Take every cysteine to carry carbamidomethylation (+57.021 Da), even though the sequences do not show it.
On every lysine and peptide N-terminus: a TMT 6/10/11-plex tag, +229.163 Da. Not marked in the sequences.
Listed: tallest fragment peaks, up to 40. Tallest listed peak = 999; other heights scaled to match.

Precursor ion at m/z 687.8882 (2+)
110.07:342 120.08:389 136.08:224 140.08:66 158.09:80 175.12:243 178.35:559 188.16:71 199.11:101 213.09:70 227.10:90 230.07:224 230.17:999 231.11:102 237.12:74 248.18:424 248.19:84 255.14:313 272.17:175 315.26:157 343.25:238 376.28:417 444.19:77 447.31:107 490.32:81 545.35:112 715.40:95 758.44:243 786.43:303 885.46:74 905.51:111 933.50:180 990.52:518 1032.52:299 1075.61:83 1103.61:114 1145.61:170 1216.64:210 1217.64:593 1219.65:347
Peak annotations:
ion	m/z
intact tag	230.17
b7	990.52
imm F	120.08
y2-NH3	255.14
b5	786.43
y9	1032.52
a5	758.44
y1	175.12
b1	343.25
b6	933.50
y2	272.17
a1	315.26
b8	1103.61
a6	905.51
b4	715.40
a8	1075.61
b2	490.32
y1-NH3	158.09
int(FD(-18.01)QA)	444.19
y8	885.46
Interpretation: LFD(-18.01)QAFGLPR - good
Modified residues: dehydration on D3
Calculated monoisotopic mass: 1373.7659 Da
Precursor mass error: -2.9 ppm
Explained intensity: 52%
Backbone bonds with an ion: 8 of 9
Source protein: Heat shock protein beta-1 (HSPB1, P04792)
Organism: Homo sapiens
Observed mass: 1373.762 Da
Residues the ladder does not order: D3-Q4

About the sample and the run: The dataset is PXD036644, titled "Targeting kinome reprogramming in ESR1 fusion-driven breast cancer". The study covers Homo sapiens and Mus musculus. Recorded for this sample: material: patient-derived xenograft tumor; clinical group: ER-positive breast cancer; fraction: 05. For digestion, trypsin was used. Recorded with HCD fragmentation (instrument: LTQ Orbitrap).